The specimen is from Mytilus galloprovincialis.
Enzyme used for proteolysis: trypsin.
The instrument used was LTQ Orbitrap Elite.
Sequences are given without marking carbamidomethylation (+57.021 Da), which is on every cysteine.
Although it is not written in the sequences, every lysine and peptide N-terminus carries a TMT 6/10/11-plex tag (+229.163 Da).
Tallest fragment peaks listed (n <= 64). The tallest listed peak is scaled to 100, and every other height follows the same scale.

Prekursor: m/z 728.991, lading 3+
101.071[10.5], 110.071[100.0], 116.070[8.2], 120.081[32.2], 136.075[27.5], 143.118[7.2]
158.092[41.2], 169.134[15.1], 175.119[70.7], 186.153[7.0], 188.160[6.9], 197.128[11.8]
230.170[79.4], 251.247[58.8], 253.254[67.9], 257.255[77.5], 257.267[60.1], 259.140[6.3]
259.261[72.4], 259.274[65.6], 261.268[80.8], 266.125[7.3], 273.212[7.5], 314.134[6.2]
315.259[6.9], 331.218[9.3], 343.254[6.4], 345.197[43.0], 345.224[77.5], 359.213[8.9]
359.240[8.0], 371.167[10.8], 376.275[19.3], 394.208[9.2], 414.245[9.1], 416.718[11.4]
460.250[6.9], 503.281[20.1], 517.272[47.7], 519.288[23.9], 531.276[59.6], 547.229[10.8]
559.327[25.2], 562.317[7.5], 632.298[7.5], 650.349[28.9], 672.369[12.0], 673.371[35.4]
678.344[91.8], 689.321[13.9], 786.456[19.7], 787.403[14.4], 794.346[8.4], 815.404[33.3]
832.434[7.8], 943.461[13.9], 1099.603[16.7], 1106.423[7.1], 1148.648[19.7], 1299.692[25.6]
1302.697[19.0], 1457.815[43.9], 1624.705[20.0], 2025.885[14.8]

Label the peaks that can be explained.
101.071 = imm. Q, 110.071 = imm. H, 120.081 = imm. F, 136.075 = imm. Y, 158.092 = y1-NH3, 175.119 = y1, 230.170 = tag ion, 259.140 = y5++, 266.125 = int HQ, 345.197 = b1, 345.224 = y3, 460.250 = y4, 503.281 = a2, 517.272 = y5, 531.276 = b2, 632.298 = y6, 650.349 = a3, 678.344 = b3, 689.321 = y7, 787.403 = a4, 815.404 = b4, 943.461 = b5

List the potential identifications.
DWFHQM[+15.9949]YNEGN[+0.9840]GN[+0.9840]GLR [firm, 99%]